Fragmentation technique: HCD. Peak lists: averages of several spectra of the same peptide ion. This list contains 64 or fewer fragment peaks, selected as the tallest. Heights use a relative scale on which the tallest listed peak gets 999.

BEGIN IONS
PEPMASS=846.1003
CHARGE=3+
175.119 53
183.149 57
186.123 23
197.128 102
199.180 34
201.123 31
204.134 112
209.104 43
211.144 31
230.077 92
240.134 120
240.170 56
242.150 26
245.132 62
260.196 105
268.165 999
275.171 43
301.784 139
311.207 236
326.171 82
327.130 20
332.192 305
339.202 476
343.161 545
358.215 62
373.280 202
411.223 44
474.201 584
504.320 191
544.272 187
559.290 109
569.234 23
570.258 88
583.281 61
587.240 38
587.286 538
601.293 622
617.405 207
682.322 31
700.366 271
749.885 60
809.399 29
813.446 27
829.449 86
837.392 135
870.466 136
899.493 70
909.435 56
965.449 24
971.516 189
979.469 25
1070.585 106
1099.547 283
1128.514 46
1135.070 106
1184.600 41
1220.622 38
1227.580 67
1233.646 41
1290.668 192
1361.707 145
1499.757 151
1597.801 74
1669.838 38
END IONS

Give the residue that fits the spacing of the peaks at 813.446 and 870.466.
The interval measures 57.020 and matches glycine (G), residue mass 57.021.

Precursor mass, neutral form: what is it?
The m/z less the proton mass (1.00728), all multiplied by 3, is 2535.279 Da.

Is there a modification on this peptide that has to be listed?
Yes. Modification list: carbamidomethylation on C8.

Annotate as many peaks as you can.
[(204.134, "y2"), (275.171, "y3"), (332.192, "y4"), (544.272, "y6"), (601.293, "y7"), (700.366, "y8"), (813.446, "y9"), (870.466, "y10"), (971.516, "y11"), (1070.585, "y12"), (1233.646, "y13"), (1290.668, "y14"), (1361.707, "y15"), (749.885, "y16++"), (1099.547, "y22++"), (1135.070, "y23++"), (1184.600, "y24++"), (268.165, "b3"), (339.202, "b4"), (186.123, "y2-H2O"), (583.281, "y7-H2O"), (240.170, "a3"), (311.207, "a4"), (183.149, "int PL-CO"), (201.123, "int VT"), (209.104, "int HA"), (211.144, "int PL"), (242.150, "int AVA"), (326.171, "int PLD"), (327.130, "int GPDG")]

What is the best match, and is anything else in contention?
#1 PAVAPLDC(cam)TIHAGYVTGLVGPDGAGK, very high